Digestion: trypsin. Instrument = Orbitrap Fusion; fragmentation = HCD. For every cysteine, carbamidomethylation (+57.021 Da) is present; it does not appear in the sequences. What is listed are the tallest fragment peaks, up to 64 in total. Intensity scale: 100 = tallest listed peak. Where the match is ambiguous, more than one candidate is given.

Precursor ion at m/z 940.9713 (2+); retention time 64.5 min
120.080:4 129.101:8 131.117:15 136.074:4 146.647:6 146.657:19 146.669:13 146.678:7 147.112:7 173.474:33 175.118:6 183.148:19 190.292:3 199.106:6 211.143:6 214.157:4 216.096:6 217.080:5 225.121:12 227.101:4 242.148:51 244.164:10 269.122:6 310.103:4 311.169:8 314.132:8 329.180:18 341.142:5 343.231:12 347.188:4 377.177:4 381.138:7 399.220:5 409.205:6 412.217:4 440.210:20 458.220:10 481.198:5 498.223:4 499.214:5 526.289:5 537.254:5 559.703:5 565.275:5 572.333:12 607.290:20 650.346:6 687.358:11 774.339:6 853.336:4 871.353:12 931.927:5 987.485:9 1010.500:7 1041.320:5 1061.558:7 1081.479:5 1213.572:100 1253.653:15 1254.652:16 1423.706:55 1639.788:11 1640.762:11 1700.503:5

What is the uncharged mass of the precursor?
Take the m/z, subtract 1.00728, multiply what remains by 2, and you get 1879.928 Da.

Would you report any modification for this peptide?
Negative.

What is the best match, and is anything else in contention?
LQSEPIPENWDTQPVK
Confidence in the match: 0.99
Next best: none in contention

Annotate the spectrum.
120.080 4 unassigned
129.101 8 y1-H2O
131.117 15 unassigned
136.074 4 unassigned
146.647 6 unassigned
146.657 19 unassigned
146.669 13 unassigned
146.678 7 unassigned
147.112 7 y1
173.474 33 unassigned
175.118 6 unassigned
183.148 19 int PI-CO
190.292 3 unassigned
199.106 6 int EP-CO
211.143 6 int PI
214.157 4 a2
216.096 6 int QS
217.080 5 int SE
225.121 12 b2-NH3
227.101 4 int EP
242.148 51 b2
244.164 10 unassigned
269.122 6 unassigned
310.103 4 unassigned
311.169 8 b3-H2O
314.132 8 int SEP
329.180 18 b3
341.142 5 int PEN
343.231 12 y3
347.188 4 unassigned
377.177 4 unassigned
381.138 7 unassigned
399.220 5 unassigned
409.205 6 unassigned
412.217 4 unassigned
440.210 20 b4-H2O
458.220 10 b4
481.198 5 unassigned
498.223 4 unassigned
499.214 5 unassigned
526.289 5 unassigned
537.254 5 b5-H2O
559.703 5 unassigned
565.275 5 unassigned
572.333 12 y5
607.290 20 y10++
650.346 6 b6-H2O
687.358 11 y6
774.339 6 unassigned
853.336 4 unassigned
871.353 12 unassigned
931.927 5 unassigned
987.485 9 y8
1010.500 7 unassigned
1041.320 5 unassigned
1061.558 7 unassigned
1081.479 5 unassigned
1213.572 100 y10
1253.653 15 unassigned
1254.652 16 unassigned
1423.706 55 y12
1639.788 11 y14
1640.762 11 unassigned
1700.503 5 unassigned